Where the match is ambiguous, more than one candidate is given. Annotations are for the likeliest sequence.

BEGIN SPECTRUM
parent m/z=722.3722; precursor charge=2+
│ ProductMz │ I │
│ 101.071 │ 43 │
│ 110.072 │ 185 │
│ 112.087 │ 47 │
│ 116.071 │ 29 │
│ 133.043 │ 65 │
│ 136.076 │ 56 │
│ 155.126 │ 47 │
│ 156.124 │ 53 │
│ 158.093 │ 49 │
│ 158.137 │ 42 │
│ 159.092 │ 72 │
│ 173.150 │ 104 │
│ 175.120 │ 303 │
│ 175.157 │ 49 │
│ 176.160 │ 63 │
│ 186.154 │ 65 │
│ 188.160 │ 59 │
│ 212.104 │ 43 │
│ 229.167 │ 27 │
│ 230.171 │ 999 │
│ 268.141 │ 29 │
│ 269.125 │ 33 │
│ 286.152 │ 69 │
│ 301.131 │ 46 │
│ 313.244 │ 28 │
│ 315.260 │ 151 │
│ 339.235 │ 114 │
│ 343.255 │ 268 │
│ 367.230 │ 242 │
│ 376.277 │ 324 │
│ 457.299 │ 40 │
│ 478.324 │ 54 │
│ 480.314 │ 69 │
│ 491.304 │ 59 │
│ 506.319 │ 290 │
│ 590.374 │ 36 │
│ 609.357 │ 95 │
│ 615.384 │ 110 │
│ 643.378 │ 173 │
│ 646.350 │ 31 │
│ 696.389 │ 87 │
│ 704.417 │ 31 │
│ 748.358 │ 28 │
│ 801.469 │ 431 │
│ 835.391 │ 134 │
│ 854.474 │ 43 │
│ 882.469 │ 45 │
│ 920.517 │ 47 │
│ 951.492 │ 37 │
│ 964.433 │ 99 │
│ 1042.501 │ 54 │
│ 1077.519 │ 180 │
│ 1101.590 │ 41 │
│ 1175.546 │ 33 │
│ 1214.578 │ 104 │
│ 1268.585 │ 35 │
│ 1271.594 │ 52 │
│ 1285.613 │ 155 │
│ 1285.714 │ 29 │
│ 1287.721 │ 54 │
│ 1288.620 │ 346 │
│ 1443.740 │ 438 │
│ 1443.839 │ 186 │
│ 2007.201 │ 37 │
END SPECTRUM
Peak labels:
m/z 175.120: y1 +R
m/z 748.358: y5
m/z 835.391: y6 +S
m/z 964.433: y7 +E
m/z 1077.519: y8 +L
m/z 367.230: b1 +(tmt)-H
m/z 480.314: b2 +L
m/z 609.357: b3 +E
m/z 696.389: b4 +S
m/z 882.469: b5 +W
m/z 1042.501: b6 +C(cam)
m/z 158.093: y1-17
m/z 286.152: y2-17
m/z 339.235: a1
m/z 854.474: a5
m/z 1443.740: parent
m/z 101.071: Imm-Q
m/z 110.072: Imm-H
m/z 112.087: Imm-R-17
m/z 133.043: Imm-C(cam)
m/z 159.092: Imm-W
m/z 230.171: whole tag
Peptide: (tmt)-HLESWC(cam)VQR [almost certain]
Modified residues: a TMT 6/10/11-plex tag on the N-terminus and carbamidomethylation on C6; Formula: C60[13C]4H99N18[15N]O17S; Error: +0.5 ppm; Bond coverage: 7 of 8; Species: Homo sapiens; Neutral mass: 1442.730 Da; Residues the ladder does not order: V7-Q8

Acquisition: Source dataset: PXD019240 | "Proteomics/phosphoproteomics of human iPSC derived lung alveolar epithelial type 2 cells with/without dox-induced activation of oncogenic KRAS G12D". The sample under study is from Homo sapiens. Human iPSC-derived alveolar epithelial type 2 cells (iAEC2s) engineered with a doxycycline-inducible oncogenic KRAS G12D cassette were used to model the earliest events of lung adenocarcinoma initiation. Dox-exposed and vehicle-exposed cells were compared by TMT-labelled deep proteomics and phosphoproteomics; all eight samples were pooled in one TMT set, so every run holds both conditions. The sample: strain: iPSC line with NKX2-1 GFP and SFTPC tdTomato reporters; material: iPSC-derived alveolar epithelial type 2 cells; genotype: doxycycline-inducible KRAS G12D in AAVS1; extract: whole proteome; tmt mix: doxycycline vs vehicle. Proteins were cut into peptides with trypsin. These spectra were measured on Q Exactive HF-X. Processing: isotope clusters collapsed and converted to charge 1; other peaks left as measured.